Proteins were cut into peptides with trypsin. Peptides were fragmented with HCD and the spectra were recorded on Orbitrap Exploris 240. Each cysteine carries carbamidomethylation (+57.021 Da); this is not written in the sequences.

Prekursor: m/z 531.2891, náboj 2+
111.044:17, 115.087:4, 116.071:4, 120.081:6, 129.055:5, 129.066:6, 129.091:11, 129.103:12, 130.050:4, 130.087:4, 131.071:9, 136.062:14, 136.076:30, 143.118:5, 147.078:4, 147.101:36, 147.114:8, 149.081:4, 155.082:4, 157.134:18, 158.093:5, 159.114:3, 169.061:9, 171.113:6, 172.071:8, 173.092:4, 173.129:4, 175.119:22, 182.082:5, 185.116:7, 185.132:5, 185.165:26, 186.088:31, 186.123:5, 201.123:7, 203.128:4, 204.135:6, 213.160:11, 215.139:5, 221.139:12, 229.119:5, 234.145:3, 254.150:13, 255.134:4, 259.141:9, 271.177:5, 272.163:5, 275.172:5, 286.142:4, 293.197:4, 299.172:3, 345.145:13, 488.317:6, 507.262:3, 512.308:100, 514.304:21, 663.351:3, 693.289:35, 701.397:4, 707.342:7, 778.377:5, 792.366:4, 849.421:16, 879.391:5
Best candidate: LVAAAESCIK
Certainty: 0.90
Elemental formula: C45H80N12O15S
Calculated mass: 1060.5587 Da
Error: +4.7 ppm
Explained intensity: 14%
Bonds covered: 5 of 9
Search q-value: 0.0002
Neutral mass: 1060.564 Da
Ions assigned:
y1-H2O 129.103
y1-NH3 130.087
y1 147.114
a2 185.165
b2 213.160
y4 507.262
y6 707.342
y7 778.377
y8 849.421